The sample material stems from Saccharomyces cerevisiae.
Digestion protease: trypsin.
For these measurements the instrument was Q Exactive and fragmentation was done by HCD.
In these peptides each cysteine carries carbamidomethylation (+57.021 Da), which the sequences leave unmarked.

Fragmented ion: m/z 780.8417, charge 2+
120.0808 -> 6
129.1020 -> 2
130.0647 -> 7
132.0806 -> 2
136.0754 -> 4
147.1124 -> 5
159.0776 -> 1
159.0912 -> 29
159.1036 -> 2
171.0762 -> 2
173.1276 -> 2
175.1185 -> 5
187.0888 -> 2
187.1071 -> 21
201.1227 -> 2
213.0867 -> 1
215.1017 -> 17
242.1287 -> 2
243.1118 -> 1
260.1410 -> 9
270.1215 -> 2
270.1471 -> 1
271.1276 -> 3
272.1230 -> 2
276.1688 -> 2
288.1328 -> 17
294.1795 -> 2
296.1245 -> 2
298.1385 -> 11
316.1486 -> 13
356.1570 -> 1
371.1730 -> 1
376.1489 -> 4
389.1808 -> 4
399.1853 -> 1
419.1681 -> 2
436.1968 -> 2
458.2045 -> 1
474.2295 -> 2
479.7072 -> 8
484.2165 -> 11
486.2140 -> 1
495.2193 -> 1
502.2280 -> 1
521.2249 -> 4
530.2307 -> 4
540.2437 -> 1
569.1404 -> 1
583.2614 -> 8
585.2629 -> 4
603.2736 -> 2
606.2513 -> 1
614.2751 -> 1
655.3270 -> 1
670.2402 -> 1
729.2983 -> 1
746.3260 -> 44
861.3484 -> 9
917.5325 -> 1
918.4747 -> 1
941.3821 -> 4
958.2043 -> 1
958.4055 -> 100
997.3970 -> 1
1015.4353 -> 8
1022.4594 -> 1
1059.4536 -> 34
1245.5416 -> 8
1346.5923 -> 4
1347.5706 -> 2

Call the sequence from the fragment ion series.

The precursor has m/z 780.8417 and charge 2+, which gives a neutral mass of 1559.669 Da.

The y-ion series, read from the C-terminus, with a start of 19.018 (water plus a proton):
y1 175.1185: +156.1007 = R
y2 276.1688: +101.0503 = T
y3 436.1968: +160.0280 = C(+57.02)
y4 583.2614: +147.0646 = F
y5 746.3260: +163.0646 = Y
y6 861.3484: +115.0224 = D
y7 958.4055: +97.0571 = P
y8 1059.4536: +101.0481 = T
y9 1245.5416: +186.0880 = W
y10 1346.5923: +101.0507 = T
MH+ exceeds the last y ion by 214.08, corresponding to possibly D + V (order not shown)

From the N-terminus, the b series, with one proton (1.007) as its origin:
b2 215.1017: +214.0944 = possibly D + V (order not shown)
b3 316.1486: +101.0469 = T
b4 502.2280: +186.0794 = W
b5 603.2736: +101.0456 = T

Together the steps give [214.0944 Da]TWTPDYFCTR, with each open stretch written as its mass.

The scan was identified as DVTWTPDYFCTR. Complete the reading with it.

214.0944 = DV (calculated 214.095)
The whole peptide comes to 1559.671 Da, against 1559.669 measured.

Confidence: high
Interpreted peaks:
immonium F	120.0808
immonium Y	136.0754
immonium W	159.0912
internal VT-CO	173.1276
y(1)	175.1185
a(2)	187.1071
internal VT	201.1227
internal PD	213.0867
b(2)	215.1017
internal TW-CO	260.1410
internal TW-H2O	270.1215
y(2)	276.1688
internal TW	288.1328
b(3)-H2O	298.1385
b(3)	316.1486
internal TWT-H2O	371.1730
internal PDY	376.1489
internal TWT	389.1808
y(3)-NH3	419.1681
y(3)	436.1968
a(4)	474.2295
y(7)(2+)	479.7072
b(4)-H2O	484.2165
b(4)	502.2280
y(8)-H2O(2+)	521.2249
y(8)(2+)	530.2307
y(4)	583.2614
b(5)-H2O	585.2629
b(5)	603.2736
y(5)-NH3	729.2983
y(5)	746.3260
y(6)	861.3484
y(7)-NH3	941.3821
y(7)	958.4055
y(8)	1059.4536
y(9)	1245.5416
y(10)	1346.5923